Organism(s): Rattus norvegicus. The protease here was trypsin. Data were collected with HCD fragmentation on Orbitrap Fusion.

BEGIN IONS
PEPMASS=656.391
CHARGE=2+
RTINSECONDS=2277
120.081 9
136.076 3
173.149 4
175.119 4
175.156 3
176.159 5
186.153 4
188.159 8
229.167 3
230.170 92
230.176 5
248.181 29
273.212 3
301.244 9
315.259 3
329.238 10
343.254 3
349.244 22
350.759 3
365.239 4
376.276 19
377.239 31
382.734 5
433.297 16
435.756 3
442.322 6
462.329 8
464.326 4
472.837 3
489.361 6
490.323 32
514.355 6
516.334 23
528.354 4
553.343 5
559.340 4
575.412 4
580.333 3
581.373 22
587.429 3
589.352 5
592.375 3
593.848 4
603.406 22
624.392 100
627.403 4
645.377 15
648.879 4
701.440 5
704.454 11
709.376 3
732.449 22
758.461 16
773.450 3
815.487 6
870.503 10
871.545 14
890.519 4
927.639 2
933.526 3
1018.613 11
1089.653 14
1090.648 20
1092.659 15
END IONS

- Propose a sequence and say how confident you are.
  #1 [+229.1629]-FLLEM[+15.9949]GK[+229.1629] (prob. 99%)

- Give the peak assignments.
  y(1)	376.28
y(2)	433.30
y(3)	580.33
y(4)	709.38
b(1)	377.24
b(2)	490.32
b(3)	603.41
b(4)	732.45
y(3)-CH4SO	516.33
y(4)-CH4SO	645.38
y(5)-CH4SO	758.46
y(6)-CH4SO	871.55
b(5)-CH4SO	815.49
a(1)	349.24
a(2)	462.33
a(3)	575.41
a(4)	704.45
precursor-CH4SO^2	624.39
immonium F	120.08
whole tag	230.17

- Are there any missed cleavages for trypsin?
  There are none.

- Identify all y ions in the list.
  y1, y2, y3 and y4.

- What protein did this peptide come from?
  Synaptic vesicle glycoprotein 2B (Sv2b, Q63564), residues 303 to 309.

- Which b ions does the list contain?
  b1, b2, b3 and b4.